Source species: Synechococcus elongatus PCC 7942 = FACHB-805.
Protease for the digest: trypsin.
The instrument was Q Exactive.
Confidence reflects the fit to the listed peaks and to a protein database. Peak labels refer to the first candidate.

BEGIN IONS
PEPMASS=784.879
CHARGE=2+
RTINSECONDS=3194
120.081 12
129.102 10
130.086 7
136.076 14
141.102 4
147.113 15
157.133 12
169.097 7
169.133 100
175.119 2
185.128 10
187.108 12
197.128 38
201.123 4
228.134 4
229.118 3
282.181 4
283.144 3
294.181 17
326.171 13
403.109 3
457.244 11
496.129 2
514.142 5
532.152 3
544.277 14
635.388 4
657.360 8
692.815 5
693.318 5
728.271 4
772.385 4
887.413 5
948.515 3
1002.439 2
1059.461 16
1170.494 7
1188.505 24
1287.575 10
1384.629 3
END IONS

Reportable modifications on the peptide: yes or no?
The answer is no.

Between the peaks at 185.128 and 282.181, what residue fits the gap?
With a residue mass of 97.053, proline (P) matches the gap of 97.053.

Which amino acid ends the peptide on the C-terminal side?
Lysine (K).

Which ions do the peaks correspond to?
147.113 [y1 +K], 294.181 [y2 +F], 457.244 [y3 +Y], 544.277 [y4 +S], 657.360 [y5 +L], 772.385 [y6 +D], 887.413 [y7 +D], 1002.439 [y8 +D], 1059.461 [y9 +G], 1188.505 [y10 +E], 1287.575 [y11 +V], 1384.629 [y12 +P], 692.815 [y12++], 185.128 [b2 +IA], 282.181 [b3 +P], 129.102 [y1-H2O], 130.086 [y1-NH3], 1170.494 [y10-H2O], 157.133 [a2], 141.102 [internal AP-CO], 169.097 [internal AP], 169.133 [internal PV-CO], 197.128 [internal PV], 201.123 [internal LS], 229.118 [internal VE], 326.171 [internal PVE], 403.109 [internal GDDD], 120.081 [imm(F)], 136.076 [imm(Y)], 693.318 [y12++ isotope]

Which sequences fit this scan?
  IAPVEGDDDLSYFK	secure

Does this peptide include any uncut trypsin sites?
There are none.